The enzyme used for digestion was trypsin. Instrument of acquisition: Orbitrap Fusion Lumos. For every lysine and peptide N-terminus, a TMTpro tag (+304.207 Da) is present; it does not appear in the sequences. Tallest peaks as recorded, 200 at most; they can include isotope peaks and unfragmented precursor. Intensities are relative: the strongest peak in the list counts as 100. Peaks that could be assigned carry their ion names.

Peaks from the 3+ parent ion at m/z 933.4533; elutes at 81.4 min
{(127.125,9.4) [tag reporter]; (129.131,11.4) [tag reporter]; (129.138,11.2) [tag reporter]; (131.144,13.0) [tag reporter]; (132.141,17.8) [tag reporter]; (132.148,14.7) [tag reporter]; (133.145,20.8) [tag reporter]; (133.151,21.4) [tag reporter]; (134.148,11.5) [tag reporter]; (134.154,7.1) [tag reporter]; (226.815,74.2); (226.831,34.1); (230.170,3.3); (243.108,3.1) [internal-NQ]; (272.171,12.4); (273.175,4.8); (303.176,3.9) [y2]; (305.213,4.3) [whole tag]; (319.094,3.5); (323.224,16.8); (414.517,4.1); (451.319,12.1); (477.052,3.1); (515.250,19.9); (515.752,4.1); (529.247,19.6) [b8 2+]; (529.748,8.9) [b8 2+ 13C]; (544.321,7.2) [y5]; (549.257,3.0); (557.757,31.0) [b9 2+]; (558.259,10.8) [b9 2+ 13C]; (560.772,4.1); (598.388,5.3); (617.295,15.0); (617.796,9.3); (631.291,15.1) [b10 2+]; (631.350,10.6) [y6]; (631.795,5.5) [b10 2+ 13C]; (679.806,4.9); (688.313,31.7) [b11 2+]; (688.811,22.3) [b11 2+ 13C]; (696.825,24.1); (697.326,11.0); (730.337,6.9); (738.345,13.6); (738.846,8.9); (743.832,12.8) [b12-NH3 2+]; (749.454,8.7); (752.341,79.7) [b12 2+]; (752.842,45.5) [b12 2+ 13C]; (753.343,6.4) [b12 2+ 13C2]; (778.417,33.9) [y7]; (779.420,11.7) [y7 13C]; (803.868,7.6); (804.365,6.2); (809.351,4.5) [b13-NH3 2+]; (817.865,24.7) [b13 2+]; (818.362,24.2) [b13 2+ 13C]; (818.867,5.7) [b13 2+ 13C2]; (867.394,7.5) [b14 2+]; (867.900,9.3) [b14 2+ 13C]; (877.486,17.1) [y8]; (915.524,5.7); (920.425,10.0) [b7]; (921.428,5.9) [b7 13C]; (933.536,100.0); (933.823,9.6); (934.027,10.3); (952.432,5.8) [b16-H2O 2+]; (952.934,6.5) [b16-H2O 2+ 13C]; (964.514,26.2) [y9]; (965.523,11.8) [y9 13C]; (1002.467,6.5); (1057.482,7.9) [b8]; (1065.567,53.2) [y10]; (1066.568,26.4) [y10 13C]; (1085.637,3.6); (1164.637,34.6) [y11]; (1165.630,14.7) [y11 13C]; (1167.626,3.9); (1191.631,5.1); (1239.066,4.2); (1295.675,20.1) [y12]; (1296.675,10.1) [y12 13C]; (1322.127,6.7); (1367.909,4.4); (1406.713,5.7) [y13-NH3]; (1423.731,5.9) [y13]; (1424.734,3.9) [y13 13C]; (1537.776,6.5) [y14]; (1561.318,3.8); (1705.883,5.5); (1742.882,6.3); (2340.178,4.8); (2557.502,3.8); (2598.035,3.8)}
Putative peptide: TN[Ammonia-loss]GTGSDHGFNQMVTSVFSGAIQR
Posterior probability: 65%